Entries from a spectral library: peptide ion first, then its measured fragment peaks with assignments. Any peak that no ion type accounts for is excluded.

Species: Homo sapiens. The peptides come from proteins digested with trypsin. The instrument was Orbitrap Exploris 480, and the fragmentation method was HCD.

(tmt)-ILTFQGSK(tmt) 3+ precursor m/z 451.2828
120.081 | 100 [imm F]
230.170 | 34 [tag ion]
232.157 | 2 [y2++]
315.259 | 8 [a1]
315.692 | 6 [y4-H2O++]
343.254 | 20 [b1]
376.276 | 26 [y1]
456.337 | 23 [b2]
463.309 | 11 [y2]
502.317 | 3 [y3-H2O]
520.329 | 38 [y3]
529.391 | 5 [a3]
539.375 | 25 [b3-H2O]
557.385 | 44 [b3]
630.372 | 3 [y4-H2O]
631.364 | 13 [y4-NH3]
686.444 | 3 [b4-H2O]
704.451 | 6 [b4]
Estimated confidence: secure, 99%

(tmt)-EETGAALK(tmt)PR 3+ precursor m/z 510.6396
112.087 | 14 [imm R-NH3]
158.093 | 12 [y1-NH3]
175.119 | 26 [y1]
230.170 | 100 [tag ion]
255.145 | 33 [y2-NH3]
272.172 | 30 [y2]
331.217 | 10 [a1]
359.211 | 18 [b1]
407.278 | 5 [y5++]
442.799 | 5 [y6++]
455.318 | 7 [internal K(tmt)P]
471.308 | 8 [y7++]
488.254 | 20 [b2]
504.637 | 10 [p-H2O+++]
521.832 | 27 [y8++]
542.386 | 9 [internal ALK(tmt)]
577.351 | 6 [y9-H2O++]
586.352 | 24 [y9++]
589.303 | 9 [b3]
612.399 | 15 [y3-NH3]
629.875 | 67 [b8++]
646.324 | 33 [b4]
717.358 | 37 [b5]
725.484 | 7 [y4-NH3]
742.512 | 8 [y4]
760.399 | 5 [a6]
788.396 | 48 [b6]
813.547 | 11 [y5]
884.588 | 9 [y6]
901.490 | 13 [b7]
941.612 | 14 [y7]
1042.653 | 11 [y8]
1171.699 | 9 [y9]
Estimated confidence: secure, 99%

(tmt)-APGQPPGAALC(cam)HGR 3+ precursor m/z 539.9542
110.071 | 18 [imm H]
155.081 | 11 [internal PG]
175.120 | 10 [y1]
226.119 | 5 [internal QP]
230.170 | 21 [tag ion]
232.139 | 7 [y2]
252.134 | 8 [internal PPG]
273.213 | 13 [a1]
297.155 | 5 [internal PGAA]
301.208 | 54 [b1]
323.174 | 4 [internal QPP]
369.197 | 8 [y3]
421.213 | 5 [y8++]
455.283 | 48 [b3]
469.734 | 35 [y9++]
512.204 | 10 [y4-NH3]
518.263 | 23 [y10++]
529.226 | 15 [y4]
555.344 | 49 [a4]
566.316 | 6 [b4-NH3]
583.340 | 100 [b4]
642.309 | 19 [y5]
713.343 | 18 [y6]
784.390 | 8 [y7]
841.410 | 50 [y8]
921.438 | 12 [y9-NH3]
938.460 | 99 [y9]
1035.508 | 14 [y10]
Estimated confidence: secure, 99%

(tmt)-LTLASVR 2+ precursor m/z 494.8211
112.087 | 12 [imm R-NH3]
158.092 | 25 [y1-NH3]
159.113 | 11 [internal SV-CO]
175.119 | 100 [y1]
187.109 | 7 [internal SV]
187.144 | 2 [internal TL-CO]
215.138 | 6 [internal TL]
230.170 | 94 [tag ion]
257.161 | 13 [y2-NH3]
274.187 | 5 [y2]
286.178 | 4 [internal TLA]
315.258 | 20 [a1]
343.205 | 2 [y3-H2O]
343.254 | 26 [b1]
344.192 | 9 [y3-NH3]
361.217 | 5 [y3]
426.291 | 4 [b2-H2O]
432.255 | 9 [y4]
444.302 | 31 [b2]
485.813 | 10 [p-H2O++]
486.308 | 5 [p-NH3++]
528.318 | 2 [y5-NH3]
529.394 | 8 [a3]
539.380 | 2 [b3-H2O]
545.340 | 11 [y5]
557.386 | 46 [b3]
600.425 | 5 [a4]
628.422 | 64 [b4]
646.387 | 37 [y6]
697.445 | 25 [b5-H2O]
715.455 | 64 [b5]
Estimated confidence: secure, 99%